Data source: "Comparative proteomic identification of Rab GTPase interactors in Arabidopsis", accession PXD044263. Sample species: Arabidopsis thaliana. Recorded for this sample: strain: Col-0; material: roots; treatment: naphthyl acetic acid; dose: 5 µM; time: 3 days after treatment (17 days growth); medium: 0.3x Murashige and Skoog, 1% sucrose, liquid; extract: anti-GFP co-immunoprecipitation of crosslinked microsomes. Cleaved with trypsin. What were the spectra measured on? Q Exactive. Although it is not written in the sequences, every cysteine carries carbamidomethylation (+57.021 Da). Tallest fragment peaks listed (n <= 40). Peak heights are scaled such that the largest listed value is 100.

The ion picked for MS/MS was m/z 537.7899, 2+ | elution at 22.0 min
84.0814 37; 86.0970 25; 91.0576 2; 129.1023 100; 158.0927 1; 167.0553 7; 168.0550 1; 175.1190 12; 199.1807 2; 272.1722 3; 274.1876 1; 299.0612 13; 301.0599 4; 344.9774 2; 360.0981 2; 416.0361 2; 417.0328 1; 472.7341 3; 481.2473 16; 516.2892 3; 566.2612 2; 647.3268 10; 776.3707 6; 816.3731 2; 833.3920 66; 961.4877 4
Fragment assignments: 175.1190 [y1]; 274.1876 [y2]; 516.2892 [y4]; 647.3268 [y5]; 776.3707 [y6]; 833.3920 [y7]; 961.4877 [y8]; 481.2473 [y8++]; 158.0927 [y1-NH3]; 816.3731 [y7-NH3]; 472.7341 [y8-NH3++]; 84.0814 [K-NH3 immonium]; 86.0970 [L/I immonium]
Leading candidate: IKGEMNQVR, very strong
Modified residues: none
Matched intensity: 57%
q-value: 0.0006
Neutral mass: 1073.565 Da
Order taken from the database: N6-Q7